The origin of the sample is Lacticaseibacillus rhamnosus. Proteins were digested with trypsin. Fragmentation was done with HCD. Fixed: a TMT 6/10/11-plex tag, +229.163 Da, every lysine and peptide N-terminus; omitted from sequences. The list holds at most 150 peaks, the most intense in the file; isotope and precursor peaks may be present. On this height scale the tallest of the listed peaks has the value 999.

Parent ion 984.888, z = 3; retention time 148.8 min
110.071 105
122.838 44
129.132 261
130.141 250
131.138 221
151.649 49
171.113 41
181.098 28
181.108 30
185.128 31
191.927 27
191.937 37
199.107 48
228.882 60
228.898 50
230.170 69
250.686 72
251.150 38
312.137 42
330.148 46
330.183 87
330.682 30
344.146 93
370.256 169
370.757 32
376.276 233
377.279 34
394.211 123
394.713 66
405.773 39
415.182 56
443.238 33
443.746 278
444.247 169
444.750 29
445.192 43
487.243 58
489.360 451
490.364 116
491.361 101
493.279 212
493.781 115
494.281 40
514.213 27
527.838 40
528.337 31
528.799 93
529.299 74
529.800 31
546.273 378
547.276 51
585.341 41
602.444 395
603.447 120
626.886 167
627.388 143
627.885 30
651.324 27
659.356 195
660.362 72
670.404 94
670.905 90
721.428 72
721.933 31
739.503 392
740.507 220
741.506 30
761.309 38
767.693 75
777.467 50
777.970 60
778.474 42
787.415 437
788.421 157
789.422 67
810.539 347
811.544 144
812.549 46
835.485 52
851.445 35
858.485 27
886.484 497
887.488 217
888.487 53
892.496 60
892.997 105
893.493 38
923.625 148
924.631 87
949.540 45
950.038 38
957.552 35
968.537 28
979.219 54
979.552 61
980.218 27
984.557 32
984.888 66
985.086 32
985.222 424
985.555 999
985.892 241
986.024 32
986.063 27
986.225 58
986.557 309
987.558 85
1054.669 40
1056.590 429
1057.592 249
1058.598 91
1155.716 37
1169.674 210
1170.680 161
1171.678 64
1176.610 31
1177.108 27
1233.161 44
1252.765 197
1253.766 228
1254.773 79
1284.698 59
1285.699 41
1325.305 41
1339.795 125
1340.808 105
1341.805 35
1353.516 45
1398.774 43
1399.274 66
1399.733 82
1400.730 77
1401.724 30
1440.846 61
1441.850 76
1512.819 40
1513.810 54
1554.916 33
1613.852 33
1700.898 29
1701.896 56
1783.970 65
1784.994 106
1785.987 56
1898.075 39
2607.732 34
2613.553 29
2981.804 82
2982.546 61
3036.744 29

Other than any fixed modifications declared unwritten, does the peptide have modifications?
Yes, it is modified: deamidation on N10.

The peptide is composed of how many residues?
Its length is 23 residues.

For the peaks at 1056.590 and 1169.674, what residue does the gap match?
It works out to 113.084, which fits leucine or isoleucine (L/I) (residue mass 113.084).

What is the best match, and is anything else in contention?
SNDIQVVAIN[Deamidated]DLTSPTMLAHLLK (prob. 98%)

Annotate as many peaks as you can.
886.484 [b6]; 489.360 [y2]; 787.415 [b5]; 1056.590 [b8]; 602.444 [y3]; 739.503 [y4]; 546.273 [b3]; 810.539 [y5]; 129.132 [tag reporter]; 130.141 [tag reporter]; 1057.592 [b8 isotope]; 376.276 [y1]; 1253.766 [y9 isotope]; 131.138 [tag reporter]; 740.507 [y4 isotope]; 887.488 [b6 isotope]; 1169.674 [b9]; 1252.765 [y9]; 659.356 [b4]; 370.256 [y4(2+)]; 626.886 [y9(2+)]; 1170.680 [b9 isotope]; 788.421 [b5 isotope]; 923.625 [y6]; 811.544 [y5 isotope]; 627.388 [y9(2+) isotope]; 1339.795 [y10]; 603.447 [y3 isotope]; 490.364 [y2 isotope]; 110.071 [immonium H]; 1340.808 [y10 isotope]; 892.997 [y14(2+) isotope]; 670.404 [y10(2+)]; 344.146 [internal IN[Deamidated]D]; 1058.598 [b8 2nd isotope]; 670.905 [y10(2+) isotope]; 924.631 [y6 isotope]; 1399.733 [b11]; 1254.773 [y9 2nd isotope]; 1400.730 [b11 isotope]; 1441.850 [y11 isotope]; 660.362 [b4 isotope]; 230.170 [whole tag]; 789.422 [b5 2nd isotope]; 984.888 [parent(3+)]; 1783.970 [y14]; 1171.678 [b9 2nd isotope]; 979.552 [parent-NH3(3+) isotope]; 1440.846 [y11]; 892.496 [y14(2+)]; 777.970 [y12(2+) isotope]; 1284.698 [b10]; 1701.896 [b14 isotope]; 415.182 [internal AIN[Deamidated]D]; 1513.810 [b12 isotope]; 979.219 [parent-NH3(3+)]; 888.487 [b6 2nd isotope]; 547.276 [b3 isotope]; 777.467 [y12(2+)]; 199.107 [internal PT]; 330.148 [internal PTM]; 812.549 [y5 2nd isotope]; 445.192 [internal N[Deamidated]DLT]; 778.474 [y12(2+) 2nd isotope]; 312.137 [internal PTM-H2O]; 171.113 [internal VA]; 1285.699 [b10 isotope]; 1512.819 [b12]; 1054.669 [y7]; 527.838 [y7(2+)]; 405.773 [y5(2+)]; 893.493 [y14(2+) 2nd isotope]; 251.150 [internal HL]; 1155.716 [y8]; 1341.805 [y10 2nd isotope]; 377.279 [y1 isotope]; 1613.852 [b13]; 370.757 [y4(2+) isotope]; 528.337 [y7(2+) isotope]; 185.128 [internal AI]; 1401.724 [b11 2nd isotope]; 627.885 [y9(2+) 2nd isotope]; 741.506 [y4 2nd isotope]; 1700.898 [b14]; 181.098 [internal PT-H2O]; 651.324 [internal PTMLAH]; 858.485 [a6]

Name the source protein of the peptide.
Glyceraldehyde-3-phosphate dehydrogenase (gap, A0A0E3CRJ7), residues 28 to 50.

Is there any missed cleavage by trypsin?
No.